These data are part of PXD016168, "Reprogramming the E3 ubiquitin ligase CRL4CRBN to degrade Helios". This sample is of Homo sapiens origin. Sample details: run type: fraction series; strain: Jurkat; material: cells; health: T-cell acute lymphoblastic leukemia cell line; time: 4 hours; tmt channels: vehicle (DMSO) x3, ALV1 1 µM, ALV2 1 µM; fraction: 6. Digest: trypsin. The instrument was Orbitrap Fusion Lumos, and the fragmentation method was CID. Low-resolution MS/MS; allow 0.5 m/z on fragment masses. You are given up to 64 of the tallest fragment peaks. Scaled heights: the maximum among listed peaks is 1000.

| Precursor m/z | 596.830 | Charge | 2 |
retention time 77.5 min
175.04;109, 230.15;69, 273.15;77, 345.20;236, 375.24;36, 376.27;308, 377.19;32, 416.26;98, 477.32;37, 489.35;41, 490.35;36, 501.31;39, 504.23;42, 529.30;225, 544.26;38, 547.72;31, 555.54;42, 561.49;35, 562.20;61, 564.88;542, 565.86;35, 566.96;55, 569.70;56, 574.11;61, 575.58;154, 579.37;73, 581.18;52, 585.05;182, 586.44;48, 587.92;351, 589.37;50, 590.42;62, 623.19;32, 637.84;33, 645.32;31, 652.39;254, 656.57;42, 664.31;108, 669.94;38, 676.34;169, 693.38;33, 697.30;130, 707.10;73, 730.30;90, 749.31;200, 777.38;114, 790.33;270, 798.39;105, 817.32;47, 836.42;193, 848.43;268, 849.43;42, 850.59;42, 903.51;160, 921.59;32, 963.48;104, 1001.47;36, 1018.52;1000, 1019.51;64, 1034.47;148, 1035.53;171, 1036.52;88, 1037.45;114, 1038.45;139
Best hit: [TMT6plex]-DALFNIDR
Chance of being right: 99%
Explained intensity: 44%; Bond coverage: 7 of 7; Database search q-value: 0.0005; Species: Homo sapiens; Residues whose order the peaks leave open: none
Matched peaks: 175.04 [y1] | 273.15 [y2-NH3] | 345.20 [b1] | 416.26 [b2] | 501.31 [a3] | 529.30 [b3] | 587.92 [precursor-H2O++] | 664.31 [y5] | 676.34 [b4] | 777.38 [y6] | 790.33 [b5] | 848.43 [y7] | 849.43 [y7 iso1] | 903.51 [b6] | 1001.47 [b7-NH3] | 1018.52 [b7] | 1019.51 [b7 iso1]